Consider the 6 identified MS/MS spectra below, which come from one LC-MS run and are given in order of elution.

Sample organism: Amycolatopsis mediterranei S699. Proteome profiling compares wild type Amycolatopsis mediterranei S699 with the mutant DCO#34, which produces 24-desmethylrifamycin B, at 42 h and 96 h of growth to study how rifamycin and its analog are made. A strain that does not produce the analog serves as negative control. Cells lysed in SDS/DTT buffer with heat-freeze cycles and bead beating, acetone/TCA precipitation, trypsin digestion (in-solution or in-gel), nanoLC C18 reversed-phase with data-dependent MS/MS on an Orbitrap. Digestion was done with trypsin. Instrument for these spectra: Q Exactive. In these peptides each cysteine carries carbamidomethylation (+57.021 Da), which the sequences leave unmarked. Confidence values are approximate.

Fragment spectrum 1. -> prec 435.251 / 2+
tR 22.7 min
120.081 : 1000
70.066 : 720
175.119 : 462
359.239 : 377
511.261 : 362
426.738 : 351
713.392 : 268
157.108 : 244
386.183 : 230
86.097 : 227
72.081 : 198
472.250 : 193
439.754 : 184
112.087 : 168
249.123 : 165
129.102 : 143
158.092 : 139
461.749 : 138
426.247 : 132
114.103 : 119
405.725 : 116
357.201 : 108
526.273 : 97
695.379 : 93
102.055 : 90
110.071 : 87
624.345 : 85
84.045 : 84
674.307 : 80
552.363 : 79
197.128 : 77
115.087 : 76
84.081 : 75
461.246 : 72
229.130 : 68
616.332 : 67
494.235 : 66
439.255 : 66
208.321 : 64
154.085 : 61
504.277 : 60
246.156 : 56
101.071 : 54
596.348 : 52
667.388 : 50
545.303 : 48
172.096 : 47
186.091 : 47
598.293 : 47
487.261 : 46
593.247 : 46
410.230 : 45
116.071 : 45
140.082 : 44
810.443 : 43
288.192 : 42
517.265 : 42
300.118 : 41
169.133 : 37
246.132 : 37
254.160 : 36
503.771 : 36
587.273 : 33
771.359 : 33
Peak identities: y1 +R at 175.119, y2 +A at 246.156, y3 +L at 359.239, y5 +AD at 545.303, y7 +PA at 713.392, y7(2+) at 357.201, b2 +RP at 254.160, b5 +AAD at 511.261, b6 +L at 624.345, b7 +A at 695.379, y1-H2O at 157.108, y1-NH3 at 158.092, y2-NH3 at 229.130, b5-NH3 at 494.235, a6 at 596.348, a7 at 667.388, parent-H2O(2+) at 426.247, parent-NH3(2+) at 426.738, immonium P at 70.066, immonium L/I at 86.097, immonium R-NH3 at 112.087
ID: RPAADLAR (confidence 0.99)
Mods: none | Bond coverage: 6 of 7
Likely interfering peptide: VPSDPEAR, 2+, precursor 435.72. Ions: b2 at 197.128, y4 at 472.250, y5 at 587.273, y6 at 674.307, y7 at 771.359

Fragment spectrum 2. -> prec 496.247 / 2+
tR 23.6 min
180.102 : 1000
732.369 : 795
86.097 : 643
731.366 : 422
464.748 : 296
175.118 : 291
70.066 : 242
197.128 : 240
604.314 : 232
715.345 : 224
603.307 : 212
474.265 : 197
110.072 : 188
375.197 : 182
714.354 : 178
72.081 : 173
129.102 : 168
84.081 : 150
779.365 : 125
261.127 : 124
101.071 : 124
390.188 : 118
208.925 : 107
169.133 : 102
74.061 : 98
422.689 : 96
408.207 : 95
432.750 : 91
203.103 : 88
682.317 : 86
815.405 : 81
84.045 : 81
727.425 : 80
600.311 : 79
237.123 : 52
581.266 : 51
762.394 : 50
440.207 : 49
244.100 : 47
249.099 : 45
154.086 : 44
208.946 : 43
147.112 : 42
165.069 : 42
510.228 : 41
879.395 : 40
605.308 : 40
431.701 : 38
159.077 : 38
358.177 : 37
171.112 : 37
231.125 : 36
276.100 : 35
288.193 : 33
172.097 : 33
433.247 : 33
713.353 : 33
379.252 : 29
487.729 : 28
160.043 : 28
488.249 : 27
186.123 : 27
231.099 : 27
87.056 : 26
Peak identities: y1 +R at 175.118, y3 +AE at 375.197, y4 +V at 474.265, y5 +E at 603.307, y6 +Q at 731.366, b2 +LM[+15.9949] at 261.127, y6-H2O at 713.353, b2-CH4SO at 197.128, parent-NH3(2+) at 487.729, immonium V at 72.081, immonium E-H2O at 84.045, immonium L/I at 86.097, immonium Q at 101.071
ID: LM[+15.9949]QEVAER (confidence 0.99)
Mods: oxidation on M2 | Bond coverage: 5 of 7

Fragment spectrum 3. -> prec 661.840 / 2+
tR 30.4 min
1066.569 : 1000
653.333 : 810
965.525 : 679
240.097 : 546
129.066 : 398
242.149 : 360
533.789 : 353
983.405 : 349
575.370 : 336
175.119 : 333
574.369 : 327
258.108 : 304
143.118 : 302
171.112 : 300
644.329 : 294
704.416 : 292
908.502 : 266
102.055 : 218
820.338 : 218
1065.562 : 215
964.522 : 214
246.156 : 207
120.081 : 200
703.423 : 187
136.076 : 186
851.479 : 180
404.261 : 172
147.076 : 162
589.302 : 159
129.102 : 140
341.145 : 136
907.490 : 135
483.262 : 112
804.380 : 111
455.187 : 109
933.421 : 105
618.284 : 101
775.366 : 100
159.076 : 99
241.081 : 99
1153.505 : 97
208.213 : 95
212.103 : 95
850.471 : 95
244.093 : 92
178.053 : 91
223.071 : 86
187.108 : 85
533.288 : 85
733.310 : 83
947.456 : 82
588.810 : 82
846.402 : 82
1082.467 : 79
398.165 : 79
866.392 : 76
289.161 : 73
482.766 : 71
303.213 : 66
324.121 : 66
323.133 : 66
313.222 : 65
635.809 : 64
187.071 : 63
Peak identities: y1 +R at 175.119, y2 +K at 303.213, y3 +T at 404.261, y5 +GL at 574.369, y6 +E at 703.423, y7 +F at 850.471, y8 +G at 907.490, y9 +G at 964.522, y9(2+) at 482.766, y10 +T at 1065.562, y10(2+) at 533.288, b2 +EQ at 258.108, y11-NH3(2+) at 588.810, b2-H2O at 240.097, b2-NH3 at 241.081, b3-H2O at 341.145, b4-H2O at 398.165, b5-H2O at 455.187, a1 at 102.055, parent-NH3(2+) at 653.333, immonium F at 120.081
ID: EQTGGFEGLTKR (confidence 0.99)
Mods: none | Bond coverage: 9 of 11
Likely interfering peptide: AVAVYSDADADAR, 2+, precursor 662.31. Ions: b2 at 171.112, b3 at 242.149, y2 at 246.156, y6 at 618.284, y7 at 733.310, y8 at 820.338, y9 at 983.405, y10 at 1082.467, y11 at 1153.505

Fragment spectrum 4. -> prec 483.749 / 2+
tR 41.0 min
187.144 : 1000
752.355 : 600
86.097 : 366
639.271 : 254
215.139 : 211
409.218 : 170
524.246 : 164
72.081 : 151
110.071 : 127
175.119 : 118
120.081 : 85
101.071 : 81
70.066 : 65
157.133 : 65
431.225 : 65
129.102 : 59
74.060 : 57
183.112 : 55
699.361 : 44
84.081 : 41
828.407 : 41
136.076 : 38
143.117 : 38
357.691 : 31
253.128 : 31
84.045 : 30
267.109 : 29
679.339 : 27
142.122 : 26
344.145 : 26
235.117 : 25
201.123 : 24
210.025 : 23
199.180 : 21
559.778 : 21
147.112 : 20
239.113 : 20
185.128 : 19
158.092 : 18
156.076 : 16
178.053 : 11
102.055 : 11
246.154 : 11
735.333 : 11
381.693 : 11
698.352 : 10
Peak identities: y1 +R at 175.119, y2 +A at 246.154, y3 +Y at 409.218, y4 +D at 524.246, y5 +D at 639.271, y6 +I at 752.355, b2 +TI at 215.139, y1-NH3 at 158.092, y6-NH3 at 735.333, a1 at 74.060, a2 at 187.144, int. IDD at 344.145, immonium L/I at 86.097, immonium Y at 136.076
ID: TIIDDYAR (confidence 0.99)
Mods: none | Bond coverage: 6 of 7

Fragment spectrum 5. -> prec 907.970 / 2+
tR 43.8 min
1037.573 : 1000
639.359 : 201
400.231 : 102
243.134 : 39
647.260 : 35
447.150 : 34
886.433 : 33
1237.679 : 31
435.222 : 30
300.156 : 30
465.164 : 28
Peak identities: y4 at 400.231, y7 +PAA at 639.359, y11 at 1037.573, b2 +LE at 243.134, b3 +G at 300.156, int. EGYD at 465.164
ID: LEGYDSIPSTLPAAPAGR (confidence 0.90)
Mods: none | Bond coverage: 5 of 17

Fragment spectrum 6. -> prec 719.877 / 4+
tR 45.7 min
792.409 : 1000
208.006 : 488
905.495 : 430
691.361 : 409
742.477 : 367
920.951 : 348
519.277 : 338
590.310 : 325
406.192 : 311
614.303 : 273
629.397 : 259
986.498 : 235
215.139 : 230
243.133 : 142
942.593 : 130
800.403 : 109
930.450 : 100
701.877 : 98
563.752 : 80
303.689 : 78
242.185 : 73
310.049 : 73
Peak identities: y4 at 406.192, y5 +I at 519.277, y6 +A at 590.310, y7 +T at 691.361, y8 +T at 792.409, y9 +I at 905.495, b2 +LE at 243.133, b14(2+) at 800.403, b18(2+) at 986.498, b17-H2O(2+) at 920.951, a2 at 215.139, int. LK at 242.185
ID: LELKPYDSQGKPDQATSLITTAIGSDK (confidence 0.90)
Mods: none | Bond coverage: 8 of 26